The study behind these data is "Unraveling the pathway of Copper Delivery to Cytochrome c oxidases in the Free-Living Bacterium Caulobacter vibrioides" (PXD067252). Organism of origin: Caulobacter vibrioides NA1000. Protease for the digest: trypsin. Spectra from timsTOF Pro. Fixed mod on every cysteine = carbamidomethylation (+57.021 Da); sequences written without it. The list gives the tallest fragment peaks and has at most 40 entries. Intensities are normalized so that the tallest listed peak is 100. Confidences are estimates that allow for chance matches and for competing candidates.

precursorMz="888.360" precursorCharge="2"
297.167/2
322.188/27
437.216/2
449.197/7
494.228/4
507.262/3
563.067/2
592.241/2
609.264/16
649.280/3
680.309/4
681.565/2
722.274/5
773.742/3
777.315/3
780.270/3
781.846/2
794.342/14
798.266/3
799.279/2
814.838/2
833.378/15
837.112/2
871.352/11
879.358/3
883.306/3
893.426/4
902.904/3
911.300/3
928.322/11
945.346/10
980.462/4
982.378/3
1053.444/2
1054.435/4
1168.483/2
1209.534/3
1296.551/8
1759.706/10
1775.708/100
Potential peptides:
#1 LGYDCNCVNAN(+0.98)GDFR (confident)
Modified residues: deamidation on N11
Explained intensity: 62%
Bond coverage: 9 of 14
From protein: TonB-dependent receptor (CCNA_00451, A0A0H3C3S0)
Position in protein: 611-625
Protein's organism: Caulobacter vibrioides
Observed mass: 1774.705 Da
Residues whose order the peaks leave open: L1-D4, C5-N6, F14-R15
Peak annotations: 1775.708 precursor, 322.188 y2, 609.264 y5, 794.342 y7, 449.197 b4, 494.228 y4, 680.309 y6, 893.426 y8, 879.358 precursor-H2O^2+, 883.306 b7, 777.315 y7-NH3, 982.378 b8, 437.216 y3, 592.241 y5-NH3, 1053.444 y9